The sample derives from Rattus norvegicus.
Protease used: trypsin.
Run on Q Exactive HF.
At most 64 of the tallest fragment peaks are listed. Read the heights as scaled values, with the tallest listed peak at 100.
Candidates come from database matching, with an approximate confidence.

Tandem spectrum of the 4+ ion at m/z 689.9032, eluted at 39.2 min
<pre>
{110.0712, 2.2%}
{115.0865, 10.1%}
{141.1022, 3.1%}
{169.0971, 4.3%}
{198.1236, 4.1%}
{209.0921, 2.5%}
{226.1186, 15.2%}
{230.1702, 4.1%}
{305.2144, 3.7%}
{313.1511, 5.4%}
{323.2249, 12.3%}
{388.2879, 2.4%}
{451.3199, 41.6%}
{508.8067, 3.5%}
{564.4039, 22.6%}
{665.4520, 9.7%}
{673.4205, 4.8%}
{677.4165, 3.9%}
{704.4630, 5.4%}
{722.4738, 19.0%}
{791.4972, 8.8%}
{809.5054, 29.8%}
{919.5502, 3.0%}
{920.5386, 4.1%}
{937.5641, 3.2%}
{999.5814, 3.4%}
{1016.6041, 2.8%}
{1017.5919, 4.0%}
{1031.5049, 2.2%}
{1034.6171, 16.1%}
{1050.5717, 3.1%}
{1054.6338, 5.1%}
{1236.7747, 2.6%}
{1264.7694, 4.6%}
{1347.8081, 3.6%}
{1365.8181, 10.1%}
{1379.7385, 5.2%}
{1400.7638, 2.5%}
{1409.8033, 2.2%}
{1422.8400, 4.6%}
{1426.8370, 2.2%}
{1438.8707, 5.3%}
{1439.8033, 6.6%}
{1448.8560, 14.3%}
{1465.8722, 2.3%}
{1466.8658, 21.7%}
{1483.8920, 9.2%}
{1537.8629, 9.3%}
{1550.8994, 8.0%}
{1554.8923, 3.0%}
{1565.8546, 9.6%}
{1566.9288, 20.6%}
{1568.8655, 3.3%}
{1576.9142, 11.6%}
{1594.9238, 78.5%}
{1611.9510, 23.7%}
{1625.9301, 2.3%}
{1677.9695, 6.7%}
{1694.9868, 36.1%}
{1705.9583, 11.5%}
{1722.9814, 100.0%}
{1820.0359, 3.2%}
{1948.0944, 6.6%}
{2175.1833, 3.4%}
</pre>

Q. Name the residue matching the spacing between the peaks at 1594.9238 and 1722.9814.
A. gap=128.0576; residue=glutamine (Q); residue mass=128.0586

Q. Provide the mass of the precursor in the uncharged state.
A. 2755.584 Da, i.e. (m/z − 1.00728) × 4.

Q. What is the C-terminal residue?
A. Lysine, K.

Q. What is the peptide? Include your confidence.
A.
  [TMTpro]-PALSPQRPLTTQQPQSGTLK[TMTpro] (98%)

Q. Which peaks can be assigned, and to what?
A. [(198.12, "internal-PQ-CO"), (226.12, "internal-PQ"), (305.21, "tag ion"), (313.15, "internal-SPQ"), (451.32, "y1"), (508.81, "y7-H2O++"), (564.40, "y2"), (665.45, "y3"), (673.42, "b4"), (704.46, "y4-H2O"), (722.47, "y4"), (791.50, "y5-H2O"), (809.51, "y5"), (919.55, "y6-H2O"), (920.54, "y6-NH3"), (937.56, "y6"), (1016.60, "y7-H2O"), (1017.59, "y7-NH3"), (1034.62, "y7"), (1054.63, "b7"), (1236.77, "a9"), (1264.77, "b9"), (1347.81, "b10-H2O"), (1365.82, "b10"), (1438.87, "a11"), (1448.86, "b11-H2O"), (1466.87, "b11"), (1566.93, "a12"), (1576.91, "b12-H2O"), (1594.92, "b12"), (1694.99, "a13"), (1705.96, "b13-NH3"), (1722.98, "b13"), (1820.04, "b14"), (1948.09, "b15"), (2175.18, "b18-H2O")]

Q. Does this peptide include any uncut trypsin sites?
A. No missed cleavages.

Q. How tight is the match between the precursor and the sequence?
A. Computed m/z 689.9033, giving -0.2 ppm error.

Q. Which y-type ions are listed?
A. y1, y2, y3, y4, y5, y6 and y7.

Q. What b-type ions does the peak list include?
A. b4, b7, b9, b10, b11, b12, b13, b14 and b15.